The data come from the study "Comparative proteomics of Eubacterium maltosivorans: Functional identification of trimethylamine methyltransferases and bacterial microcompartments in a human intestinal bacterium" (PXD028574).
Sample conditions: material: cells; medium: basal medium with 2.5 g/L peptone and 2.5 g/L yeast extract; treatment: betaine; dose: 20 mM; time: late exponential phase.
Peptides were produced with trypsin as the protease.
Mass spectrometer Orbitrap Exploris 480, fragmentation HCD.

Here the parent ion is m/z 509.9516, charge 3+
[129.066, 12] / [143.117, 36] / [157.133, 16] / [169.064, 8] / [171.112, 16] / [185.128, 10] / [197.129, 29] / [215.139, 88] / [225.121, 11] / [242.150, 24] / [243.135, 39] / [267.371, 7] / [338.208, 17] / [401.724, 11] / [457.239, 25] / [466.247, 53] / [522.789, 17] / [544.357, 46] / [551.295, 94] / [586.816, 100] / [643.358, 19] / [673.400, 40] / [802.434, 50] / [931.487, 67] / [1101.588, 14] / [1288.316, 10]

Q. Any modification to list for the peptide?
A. Negative.

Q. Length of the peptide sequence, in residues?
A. The peptide has 14 residues.

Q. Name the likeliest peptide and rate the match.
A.
1) EIIAGIEEEGLKAR, probability 99%

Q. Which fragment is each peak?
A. internal AG (129.066); internal GI-CO (143.117); internal IA-CO (157.133); internal GI (171.112); internal IA (185.128); a2 (215.139); b2-H2O (225.121); internal IAG (242.150); b2 (243.135); b3-H2O (338.208); y7 2+ (401.724); y8-H2O 2+ (457.239); y8 2+ (466.247); y9 2+ (522.789); y5 (544.357); y10 2+ (551.295); y11 2+ (586.816); y12 2+ (643.358); y6 (673.400); y7 (802.434); y8 (931.487); y10 (1101.588)